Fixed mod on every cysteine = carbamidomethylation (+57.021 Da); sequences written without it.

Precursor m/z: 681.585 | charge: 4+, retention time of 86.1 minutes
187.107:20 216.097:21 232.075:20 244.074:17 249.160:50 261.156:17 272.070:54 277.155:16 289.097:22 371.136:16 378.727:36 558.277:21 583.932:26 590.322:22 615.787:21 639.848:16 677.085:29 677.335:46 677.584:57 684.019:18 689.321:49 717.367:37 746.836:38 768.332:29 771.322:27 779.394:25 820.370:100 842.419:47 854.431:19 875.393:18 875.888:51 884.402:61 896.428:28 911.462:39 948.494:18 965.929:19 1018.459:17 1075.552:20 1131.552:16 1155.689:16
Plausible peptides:
1. QCVWTNINEGKDVGLIKECAFNK: 90%
Mods: only the fixed ones | Elemental formula: C118H187N33O37S2 | Monoisotopic mass: 2722.3207 Da | Cleavages seen: 9 of 22 | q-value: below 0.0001 | Taxon: Nematostella vectensis | Order not shown by the fragments: Q1-C2, T5-I7, E9-D12, V13-I16, E18-F21, N22-K23
Peak labels:
TN internal 216.097
CA internal 232.075
y(2) 261.156
b(2)-17 272.070
b(2) 289.097
b(3)-17 371.136
y(11)^2+ 639.848
parent-18^4+ 677.085
parent-17^4+ 677.335
parent-17^4+ isotope 677.584
y(19)^3+ 717.367
y(6) 768.332
b(6)-18 771.322
y(20)^3+ 779.394
y(15)^2+ 854.431
b(7)-18 884.402
y(7) 896.428
y(16)^2+ 911.462
y(19)^2+ 1075.552

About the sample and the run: The biological source of the sample is Nematostella vectensis. Proteins were cut into peptides with trypsin. Setup: Q Exactive, HCD.